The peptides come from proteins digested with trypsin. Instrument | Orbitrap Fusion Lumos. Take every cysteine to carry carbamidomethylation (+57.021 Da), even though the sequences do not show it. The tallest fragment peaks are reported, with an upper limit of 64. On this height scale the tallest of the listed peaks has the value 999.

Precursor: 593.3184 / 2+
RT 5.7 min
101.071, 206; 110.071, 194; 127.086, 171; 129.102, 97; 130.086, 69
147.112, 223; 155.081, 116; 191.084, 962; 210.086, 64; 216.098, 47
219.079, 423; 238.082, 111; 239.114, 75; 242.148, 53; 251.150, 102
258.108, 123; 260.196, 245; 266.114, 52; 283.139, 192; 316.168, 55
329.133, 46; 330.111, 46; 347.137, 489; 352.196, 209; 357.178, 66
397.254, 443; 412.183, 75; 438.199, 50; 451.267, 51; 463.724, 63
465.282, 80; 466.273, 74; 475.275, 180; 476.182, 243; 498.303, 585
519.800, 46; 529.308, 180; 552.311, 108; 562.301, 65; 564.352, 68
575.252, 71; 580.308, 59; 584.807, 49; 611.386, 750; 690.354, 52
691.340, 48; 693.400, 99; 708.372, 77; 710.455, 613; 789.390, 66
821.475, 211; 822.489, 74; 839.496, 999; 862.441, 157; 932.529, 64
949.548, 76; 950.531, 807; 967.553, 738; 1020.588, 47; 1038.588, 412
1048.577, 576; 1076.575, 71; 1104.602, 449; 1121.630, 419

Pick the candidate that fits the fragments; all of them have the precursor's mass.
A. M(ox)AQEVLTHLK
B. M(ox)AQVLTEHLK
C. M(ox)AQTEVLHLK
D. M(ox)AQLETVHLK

M(ox)AQEVLTHLK (A). Series b and y, matched ions: 15 for A, 11 for B, 11 for C and 11 for D.

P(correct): 0.99
Fragment annotation: 147.112: y1, 260.196: y2, 397.254: y3, 498.303: y4, 611.386: y5, 710.455: y6, 839.496: y7, 967.553: y8, 1038.588: y9, 519.800: y9++, 219.079: b2, 347.137: b3, 476.182: b4, 575.252: b5, 463.724: b8++, 129.102: y1-H2O, 130.086: y1-NH3, 949.548: y8-H2O, 950.531: y8-NH3, 475.275: y8-H2O++, 1020.588: y9-H2O, 155.081: b2-CH4SO, 283.139: b3-CH4SO, 330.111: b3-NH3, 412.183: b4-CH4SO, 862.441: b8-CH4SO, 191.084: a2, 584.807: parent-NH3++, 239.114: internal TH, 251.150: internal HL, 258.108: internal QE, 352.196: internal LTH, 357.178: internal QEV, 451.267: internal VLTH, 465.282: internal LTHL, 101.071: imm Q, 110.071: imm H